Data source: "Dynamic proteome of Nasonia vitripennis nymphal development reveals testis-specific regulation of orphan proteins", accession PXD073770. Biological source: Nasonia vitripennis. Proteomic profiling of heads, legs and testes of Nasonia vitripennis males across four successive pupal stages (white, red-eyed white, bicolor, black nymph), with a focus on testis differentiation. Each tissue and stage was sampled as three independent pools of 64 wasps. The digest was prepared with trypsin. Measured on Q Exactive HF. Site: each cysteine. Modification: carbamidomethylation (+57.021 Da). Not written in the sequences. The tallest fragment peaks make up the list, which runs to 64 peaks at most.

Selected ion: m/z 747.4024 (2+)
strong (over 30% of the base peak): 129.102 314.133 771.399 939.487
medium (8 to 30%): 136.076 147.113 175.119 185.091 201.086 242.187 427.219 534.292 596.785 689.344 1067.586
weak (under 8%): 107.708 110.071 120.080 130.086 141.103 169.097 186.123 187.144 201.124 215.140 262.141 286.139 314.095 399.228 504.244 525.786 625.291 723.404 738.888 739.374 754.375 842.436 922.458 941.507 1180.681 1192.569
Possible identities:
  [Acetyl]-AAEIKPAPGINQDK, probability 99%
Modified residues: acetylation on the N-terminus
Monoisotopic mass: 1492.7886 Da
Error: +1.1 ppm
Backbone bonds with an ion: 9 of 13
Taxon: Nasonia vitripennis
Neutral mass: 1492.790 Da
Ions assigned: 129.102: y1-H2O, 130.086: y1-NH3, 141.103: internal-PA-CO, 147.113: y1, 169.097: internal-PA, 185.091: b2, 201.086: internal-AE, 242.187: internal-IK, 262.141: y2, 286.139: a3, 314.133: b3, 427.219: b4, 504.244: y4, 525.786: y10-NH3 2+, 534.292: y10 2+, 625.291: internal-PGINQD, 723.404: b7, 738.888: precursor-NH3 2+, 754.375: y7-NH3, 771.399: y7, 842.436: y8, 922.458: y9-NH3, 939.487: y9, 1067.586: y10, 1180.681: y11